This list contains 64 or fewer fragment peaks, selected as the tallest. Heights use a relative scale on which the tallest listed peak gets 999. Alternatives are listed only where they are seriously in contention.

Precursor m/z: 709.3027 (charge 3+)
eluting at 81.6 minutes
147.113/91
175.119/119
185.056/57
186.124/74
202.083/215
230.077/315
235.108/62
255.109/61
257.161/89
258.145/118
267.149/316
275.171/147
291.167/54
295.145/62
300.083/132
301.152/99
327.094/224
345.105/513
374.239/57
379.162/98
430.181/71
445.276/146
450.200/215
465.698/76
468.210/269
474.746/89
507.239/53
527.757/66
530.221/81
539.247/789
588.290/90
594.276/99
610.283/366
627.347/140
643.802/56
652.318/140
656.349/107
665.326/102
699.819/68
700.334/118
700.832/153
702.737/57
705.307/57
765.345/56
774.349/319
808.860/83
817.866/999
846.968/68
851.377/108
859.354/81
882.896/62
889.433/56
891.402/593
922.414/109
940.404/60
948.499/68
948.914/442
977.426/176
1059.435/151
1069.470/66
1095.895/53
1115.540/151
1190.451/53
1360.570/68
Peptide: (+57.02)-DGDFSEDQSRDEQDAVQK (favoured, 65%) or D(+57.02)GDFSEDQSRDEQDAVQK (outside chance, 20%)
These differ only in where the modification sits.
Ion assignments, taking the likeliest candidate: y1 at 147.113; a2 at 202.083; b2 at 230.077; FS internal at 235.108; y2-H2O at 257.161; y2-NH3 at 258.145; y2 at 275.171; b3-H2O at 327.094; b3 at 345.105; y3 at 374.239; y4 at 445.276; y10++ at 588.290; y11-NH3++ at 643.802; y11++ at 652.318; y13-H2O++ at 765.345; y13++ at 774.349; y14-H2O++ at 808.860; y14++ at 817.866; y15-NH3++ at 882.896; y15++ at 891.402; y16-NH3++ at 940.404; y16++ at 948.914; y17++ at 977.426

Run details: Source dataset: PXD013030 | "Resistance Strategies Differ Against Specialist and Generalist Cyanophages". The digestion used trypsin. Mass spectrometer Q Exactive, fragmentation HCD.